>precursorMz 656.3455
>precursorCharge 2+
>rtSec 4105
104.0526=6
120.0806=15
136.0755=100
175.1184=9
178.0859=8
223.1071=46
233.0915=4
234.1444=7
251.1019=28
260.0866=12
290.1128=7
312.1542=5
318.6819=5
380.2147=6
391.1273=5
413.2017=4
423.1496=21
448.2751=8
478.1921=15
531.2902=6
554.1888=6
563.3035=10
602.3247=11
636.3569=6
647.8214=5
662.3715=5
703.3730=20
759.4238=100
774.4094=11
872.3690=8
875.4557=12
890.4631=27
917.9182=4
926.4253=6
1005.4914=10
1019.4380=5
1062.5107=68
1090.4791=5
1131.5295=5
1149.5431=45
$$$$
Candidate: SAFAAIDTGFRR (60%)
Observed mass: 1310.676 Da
Matched peaks: immonium F (120.0806); y1 (175.1184); y5 (636.3569); prec-NH3 2+ (647.8214)
Probable second peptide in the scan: YSGDMPVDTLSK [z=2] - y2 (234.1444); b2 (251.1019); b4 (423.1496); y4 (448.2751); b5 (554.1888); y5 (563.3035); y6 (662.3715); y7 (759.4238); y8 (890.4631); y9 (1005.4914); y10 (1062.5107); y11 (1149.5431)

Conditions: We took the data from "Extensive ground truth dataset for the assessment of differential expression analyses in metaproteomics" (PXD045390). Protease used: trypsin. Setup: Orbitrap Exploris 480, HCD.